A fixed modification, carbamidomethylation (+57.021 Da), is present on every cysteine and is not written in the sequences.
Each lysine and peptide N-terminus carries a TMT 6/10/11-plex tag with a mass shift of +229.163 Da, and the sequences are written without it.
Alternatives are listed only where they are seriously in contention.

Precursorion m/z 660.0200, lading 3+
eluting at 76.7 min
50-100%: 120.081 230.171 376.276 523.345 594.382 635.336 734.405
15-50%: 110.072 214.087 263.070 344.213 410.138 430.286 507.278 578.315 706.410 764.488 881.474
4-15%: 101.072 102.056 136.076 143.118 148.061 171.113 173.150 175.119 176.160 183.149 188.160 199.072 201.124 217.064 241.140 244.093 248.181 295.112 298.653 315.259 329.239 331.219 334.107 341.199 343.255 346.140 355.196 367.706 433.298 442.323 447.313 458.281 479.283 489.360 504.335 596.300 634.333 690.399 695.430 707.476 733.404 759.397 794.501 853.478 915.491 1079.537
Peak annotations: 376.28 [y1], 523.35 [y2], 594.38 [y3], 764.49 [y5], 344.21 [b1], 507.28 [b2], 578.32 [b3], 635.34 [b4], 734.41 [b5], 881.47 [b6], 1079.54 [b8-CH4SO], 479.28 [a2], 706.41 [a5], 853.48 [a6], 143.12 [int GL-CO], 171.11 [int GL], 244.09 [int DAG], 263.07 [int M[Oxidation]D], 295.11 [int FM[Oxidation]], 334.11 [int M[Oxidation]DA], 410.14 [int FM[Oxidation]D], 120.08 [F immonium], 136.08 [Y immonium], 230.17 [intact tag]
Peptide candidates:
- NYAGVFM[Oxidation]DAGLAFK - 90%
Modifications: oxidation on M7; Molecular formula: C86[13C]8H142N18[15N]2O24S; Error: -2.7 ppm; Cleavages seen: 10 of 13; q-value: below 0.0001; Organism: Mus musculus

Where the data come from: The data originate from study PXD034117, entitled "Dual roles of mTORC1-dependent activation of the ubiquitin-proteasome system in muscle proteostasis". Taxonomy: Mus musculus. Enzyme used for proteolysis: trypsin. Acquisition was done on Q Exactive HF.